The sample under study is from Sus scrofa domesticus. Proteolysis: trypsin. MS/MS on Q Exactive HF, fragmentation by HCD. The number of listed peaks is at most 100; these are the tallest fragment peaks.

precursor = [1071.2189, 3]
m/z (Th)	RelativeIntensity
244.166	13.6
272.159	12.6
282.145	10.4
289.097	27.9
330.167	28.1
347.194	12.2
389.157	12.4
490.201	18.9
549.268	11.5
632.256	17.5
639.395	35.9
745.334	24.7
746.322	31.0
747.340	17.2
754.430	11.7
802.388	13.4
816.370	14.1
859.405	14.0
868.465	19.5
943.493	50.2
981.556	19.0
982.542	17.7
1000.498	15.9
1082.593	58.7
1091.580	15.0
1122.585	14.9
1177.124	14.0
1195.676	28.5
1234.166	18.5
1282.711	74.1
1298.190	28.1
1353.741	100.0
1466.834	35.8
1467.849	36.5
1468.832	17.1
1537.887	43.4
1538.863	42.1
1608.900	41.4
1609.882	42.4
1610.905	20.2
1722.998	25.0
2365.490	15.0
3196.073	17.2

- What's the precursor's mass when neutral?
  (m/z − 1.00728) × 3 = 3210.635 Da.

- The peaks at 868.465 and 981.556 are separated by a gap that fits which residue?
  Between the peaks lies a gap of 113.091, matching leucine or isoleucine (L/I), for which the residue mass is 113.084.

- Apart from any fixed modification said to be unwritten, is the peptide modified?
  Yes. Modification entry: carbamidomethylation on C4 and carbamidomethylation on C11.

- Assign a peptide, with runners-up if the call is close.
  TDIC(cam)QGALGDC(cam)WLLAAIASLTLNDTLLHR 99%

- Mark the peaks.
  int IAS 272.159 | int C(cam)Q 289.097 | b3 330.167 | b4 490.201 | y5 639.395 | b7 746.322 | y6 754.430 | b8 859.405 | y7 868.465 | y8 981.556 | y9 1082.593 | y21 2+ 1177.124 | y10 1195.676 | y11 1282.711 | y12 1353.741 | y13 1466.834 | y13 iso1 1467.849 | y14 1537.887 | y15 1608.900

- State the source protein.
  Calpain-1 catalytic subunit (CAPN1, P35750), residues 105 to 133; number of other genes with the same peptide: 7.

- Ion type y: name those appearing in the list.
  y5, y6, y7, y8, y9, y10, y11, y12, y13, y14, y15 and y21.